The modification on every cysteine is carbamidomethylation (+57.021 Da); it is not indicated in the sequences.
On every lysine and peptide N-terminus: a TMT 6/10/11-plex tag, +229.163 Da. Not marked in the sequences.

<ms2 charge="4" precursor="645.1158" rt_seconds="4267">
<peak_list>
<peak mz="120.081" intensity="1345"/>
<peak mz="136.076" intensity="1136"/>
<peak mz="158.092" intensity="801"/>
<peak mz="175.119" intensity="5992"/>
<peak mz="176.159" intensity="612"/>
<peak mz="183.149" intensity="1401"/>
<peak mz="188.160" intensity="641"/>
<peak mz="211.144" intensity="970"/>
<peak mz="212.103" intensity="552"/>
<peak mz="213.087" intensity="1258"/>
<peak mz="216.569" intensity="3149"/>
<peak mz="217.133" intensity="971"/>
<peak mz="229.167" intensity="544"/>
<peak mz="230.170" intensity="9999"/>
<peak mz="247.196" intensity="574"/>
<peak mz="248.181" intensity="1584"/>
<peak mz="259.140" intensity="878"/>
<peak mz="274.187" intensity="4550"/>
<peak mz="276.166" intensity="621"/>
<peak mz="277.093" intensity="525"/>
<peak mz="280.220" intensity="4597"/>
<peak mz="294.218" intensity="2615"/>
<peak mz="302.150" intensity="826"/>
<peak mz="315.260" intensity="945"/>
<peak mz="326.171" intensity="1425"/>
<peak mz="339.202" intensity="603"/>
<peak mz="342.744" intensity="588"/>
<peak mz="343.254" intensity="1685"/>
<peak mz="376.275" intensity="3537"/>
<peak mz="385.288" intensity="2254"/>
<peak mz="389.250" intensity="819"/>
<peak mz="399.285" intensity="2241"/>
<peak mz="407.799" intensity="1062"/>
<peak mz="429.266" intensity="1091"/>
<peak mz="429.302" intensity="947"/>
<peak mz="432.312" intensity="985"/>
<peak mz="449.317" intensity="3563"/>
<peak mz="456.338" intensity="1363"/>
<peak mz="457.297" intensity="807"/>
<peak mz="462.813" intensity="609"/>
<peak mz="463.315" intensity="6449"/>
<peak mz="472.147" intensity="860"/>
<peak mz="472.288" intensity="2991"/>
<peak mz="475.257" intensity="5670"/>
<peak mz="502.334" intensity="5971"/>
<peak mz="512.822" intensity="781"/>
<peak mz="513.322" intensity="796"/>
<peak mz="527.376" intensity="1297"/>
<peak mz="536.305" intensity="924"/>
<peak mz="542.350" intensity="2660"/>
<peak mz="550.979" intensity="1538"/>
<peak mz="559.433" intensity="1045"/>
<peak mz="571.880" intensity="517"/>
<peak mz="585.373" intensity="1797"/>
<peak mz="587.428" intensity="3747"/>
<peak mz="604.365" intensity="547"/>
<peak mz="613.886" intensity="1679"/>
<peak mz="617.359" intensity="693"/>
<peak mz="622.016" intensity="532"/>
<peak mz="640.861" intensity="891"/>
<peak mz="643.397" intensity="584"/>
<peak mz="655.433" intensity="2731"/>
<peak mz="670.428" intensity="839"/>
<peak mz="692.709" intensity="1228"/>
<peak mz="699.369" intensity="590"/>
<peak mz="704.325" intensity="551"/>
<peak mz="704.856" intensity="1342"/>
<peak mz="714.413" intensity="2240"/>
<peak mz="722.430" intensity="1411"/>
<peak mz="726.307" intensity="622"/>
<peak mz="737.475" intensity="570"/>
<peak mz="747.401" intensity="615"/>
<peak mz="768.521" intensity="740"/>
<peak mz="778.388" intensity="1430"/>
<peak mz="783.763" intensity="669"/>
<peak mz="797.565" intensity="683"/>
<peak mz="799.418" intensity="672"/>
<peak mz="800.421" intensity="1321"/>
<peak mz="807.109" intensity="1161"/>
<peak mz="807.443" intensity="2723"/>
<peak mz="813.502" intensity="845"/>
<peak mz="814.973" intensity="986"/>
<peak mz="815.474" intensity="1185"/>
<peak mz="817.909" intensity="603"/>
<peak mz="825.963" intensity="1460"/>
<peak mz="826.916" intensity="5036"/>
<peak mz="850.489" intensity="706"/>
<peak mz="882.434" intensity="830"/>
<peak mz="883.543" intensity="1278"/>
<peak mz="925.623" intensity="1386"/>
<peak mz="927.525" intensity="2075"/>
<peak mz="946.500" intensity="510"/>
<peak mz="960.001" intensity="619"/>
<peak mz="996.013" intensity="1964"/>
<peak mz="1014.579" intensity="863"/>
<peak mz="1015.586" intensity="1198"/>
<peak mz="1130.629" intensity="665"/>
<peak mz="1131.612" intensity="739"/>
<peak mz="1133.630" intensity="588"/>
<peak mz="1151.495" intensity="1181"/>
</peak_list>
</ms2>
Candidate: KPLQPFGLSSDVNPDIITR plus a sodium ion in place of a proton (+21.982 Da), site not determined
Conf.: 90%
From protein: Hemocyanin type 1 (A0A7R6RYX0)
Precursor neutral mass: 2576.434 Da
Peak assignments:
- 175.119: y1
- 276.166: y2
- 389.250: y3
- 502.334: y4
- 617.359: y5
- 714.413: y6
- 927.525: y8
- 704.856: y13^2
- 778.388: y14^2
- 826.916: y15^2
- 996.013: y18^2
- 587.428: b1
- 294.218: b1^2
- 342.744: b2^2
- 797.565: b3
- 399.285: b3^2
- 925.623: b4
- 463.315: b4^2
- 585.373: b6^2
- 613.886: b7^2
- 670.428: b8^2
- 825.963: b11^2
- 158.092: y1-NH3
- 259.140: y2-NH3
- 817.909: y15-H2O^2
- 882.434: y16-NH3^2
- 559.433: a1
- 640.861: prec-NH3^4
- 302.150: int. PFG
- 326.171: int. PDI
- 339.202: int. PLQ
- 120.081: imm. F
- 230.170: intact tag

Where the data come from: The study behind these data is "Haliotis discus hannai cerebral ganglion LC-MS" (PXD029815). Derived from Haliotis discus hannai. Recorded for this sample: run type: fraction series; material: cerebral ganglion; time of day: 00:00 (group D) and 12:00 (group L) mixed in TMT set. The proteins were cleaved with trypsin. Instrument used: LTQ FT. Fragmentation used: HCD.